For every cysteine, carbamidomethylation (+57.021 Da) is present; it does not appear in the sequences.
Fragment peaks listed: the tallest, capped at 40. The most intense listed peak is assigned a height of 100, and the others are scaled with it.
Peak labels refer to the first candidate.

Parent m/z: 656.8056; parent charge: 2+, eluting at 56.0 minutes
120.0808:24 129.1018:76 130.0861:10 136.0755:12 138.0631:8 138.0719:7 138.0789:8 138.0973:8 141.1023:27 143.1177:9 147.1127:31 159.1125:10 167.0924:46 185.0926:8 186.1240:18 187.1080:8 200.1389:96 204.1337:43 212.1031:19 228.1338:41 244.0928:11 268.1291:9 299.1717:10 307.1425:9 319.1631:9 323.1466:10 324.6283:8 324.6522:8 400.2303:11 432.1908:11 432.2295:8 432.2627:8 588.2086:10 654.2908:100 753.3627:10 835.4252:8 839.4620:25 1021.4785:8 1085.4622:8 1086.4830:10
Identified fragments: [(147.1127, "y1 +K"), (307.1425, "y2 +C"), (654.2908, "y5 +PSY"), (753.3627, "y6 +V"), (1085.4622, "y9 +ANM[Oxidation]"), (228.1338, "b2 +NI"), (299.1717, "b3 +A"), (129.1018, "y1-H2O"), (130.0861, "y1-NH3"), (1021.4785, "y9-CH4SO"), (200.1389, "a2"), (185.0926, "int PS"), (432.1908, "int ANM[Oxidation]V"), (136.0755, "imm(Y)")]
Putative peptide: NIANM[Oxidation]VPSYCK 0.99
Modifications: oxidation on M5; Chemical formula: C55H89N15O18S2; Theoretical neutral mass: 1311.5951 Da; Precursor error: +1.1 ppm; Bond coverage: 6 of 10; Observed mass: 1311.597 Da; Order taken from the database: N1-I2, N4-M5, P7-Y9

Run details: Taxon: Triticum aestivum. Experimental condition: material: leaf. Digest: trypsin. Spectra from Orbitrap Fusion.